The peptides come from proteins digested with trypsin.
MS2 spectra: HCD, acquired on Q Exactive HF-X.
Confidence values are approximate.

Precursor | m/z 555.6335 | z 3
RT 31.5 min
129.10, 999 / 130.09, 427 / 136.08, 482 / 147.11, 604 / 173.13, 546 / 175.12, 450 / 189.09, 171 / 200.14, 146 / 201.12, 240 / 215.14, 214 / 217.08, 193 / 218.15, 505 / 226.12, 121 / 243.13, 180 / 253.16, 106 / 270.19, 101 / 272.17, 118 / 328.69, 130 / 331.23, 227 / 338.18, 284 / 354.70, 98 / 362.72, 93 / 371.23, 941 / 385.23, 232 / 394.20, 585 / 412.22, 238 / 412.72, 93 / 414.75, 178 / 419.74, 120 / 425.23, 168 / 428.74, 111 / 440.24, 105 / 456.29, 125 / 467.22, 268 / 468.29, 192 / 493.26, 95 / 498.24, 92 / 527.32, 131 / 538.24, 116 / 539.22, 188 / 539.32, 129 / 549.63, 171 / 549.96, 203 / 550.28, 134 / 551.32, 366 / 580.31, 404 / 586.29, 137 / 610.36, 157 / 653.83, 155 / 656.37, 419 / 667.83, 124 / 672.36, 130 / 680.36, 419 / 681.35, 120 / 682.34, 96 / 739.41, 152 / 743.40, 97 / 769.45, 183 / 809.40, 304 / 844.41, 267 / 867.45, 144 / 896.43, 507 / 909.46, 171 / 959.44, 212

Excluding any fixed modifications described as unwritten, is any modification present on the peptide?
No, none to report.

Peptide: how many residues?
Its length is 14 residues.

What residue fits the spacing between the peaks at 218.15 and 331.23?
The residue matching the gap of 113.08 is leucine or isoleucine (L/I), residue mass 113.08.

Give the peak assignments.
ion	m/z
y_1 +K	147.11
y_2 +A	218.15
y_3 +L	331.23
y_5 +GY	551.32
y_6 +E	680.36
y_7 +E	809.40
y_8 +S	896.43
b_2 +LR	270.19
b_4 +KE	527.32
b_5 +E	656.37
b_5^2	328.69
b_6 +L	769.45
b_6^2	385.23
b_7^2 +S	428.74
b_8^2 +E	493.26
b_10^2 +EG	586.29
b_11^2 +Y	667.83
y_1-H2O	129.10
y_1-NH3	130.09
y_2-H2O	200.14
y_2-NH3	201.12
b_2-NH3	253.16
b_7-H2O^2	419.74
prec-H2O^3	549.63
prec-NH3^3	549.96
int SE-CO	189.09
int EL-CO	215.14
int SE	217.08
int EL	243.13
Imm-Y	136.08

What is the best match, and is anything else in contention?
{"LRKEELSEEGYLAK": 0.99}